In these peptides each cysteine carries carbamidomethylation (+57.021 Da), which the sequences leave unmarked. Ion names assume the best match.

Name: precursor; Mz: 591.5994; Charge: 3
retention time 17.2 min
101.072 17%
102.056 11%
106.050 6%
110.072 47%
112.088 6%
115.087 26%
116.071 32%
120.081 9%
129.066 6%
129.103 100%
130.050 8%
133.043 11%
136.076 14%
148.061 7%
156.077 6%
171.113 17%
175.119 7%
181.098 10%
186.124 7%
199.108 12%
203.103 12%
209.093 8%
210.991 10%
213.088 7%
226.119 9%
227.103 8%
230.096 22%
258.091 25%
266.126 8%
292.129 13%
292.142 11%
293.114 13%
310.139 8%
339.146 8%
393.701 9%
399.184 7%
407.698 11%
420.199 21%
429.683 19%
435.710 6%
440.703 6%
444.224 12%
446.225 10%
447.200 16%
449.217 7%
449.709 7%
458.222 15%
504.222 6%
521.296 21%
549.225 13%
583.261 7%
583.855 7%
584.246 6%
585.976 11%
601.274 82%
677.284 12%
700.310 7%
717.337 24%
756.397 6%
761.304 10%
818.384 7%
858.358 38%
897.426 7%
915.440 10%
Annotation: 310.139 y2 +QY | 447.200 y3 +H | 504.222 y4 +G | 601.274 y5 +P | 761.304 y6 +C | 858.358 y7 +P | 429.683 y7^2 | 186.124 b2 +KG | 717.337 b6 | 407.698 b7^2 +P | 915.440 b8 +T | 458.222 b8^2 | 292.129 y2-H2O | 293.114 y2-NH3 | 584.246 y5-NH3 | 700.310 b6-NH3 | 399.184 b7-NH3^2 | 897.426 b8-H2O | 449.217 b8-H2O^2 | 449.709 b8-NH3^2 | 292.142 int PGH | 420.199 int PGHQ | 549.225 int PCPGH | 677.284 int PCPGHQ | 101.072 imm Q | 102.056 imm E | 110.072 imm H | 133.043 imm C(cam) | 136.076 imm Y
Sequence: KGKCNEPTPCPGHQY - 0.99
Modified residues: only the fixed ones
Molecular formula: C74H113N23O24S2
Calculated monoisotopic mass: 1771.7770 Da
Mass error: -0.4 ppm
Intensity explained: 50%
Precursor neutral mass: 1771.776 Da
Termini: one end was not made by the enzyme
Order taken from the database: K1-G2, K3-E6, Q14-Y15

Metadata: The analysed material came from Macrostomum lignano. Sample details: strain: DV1; material: tail tissue; extract: deglycosylated. The protease here was Lys-N. MS2 spectra: HCD, acquired on Q Exactive.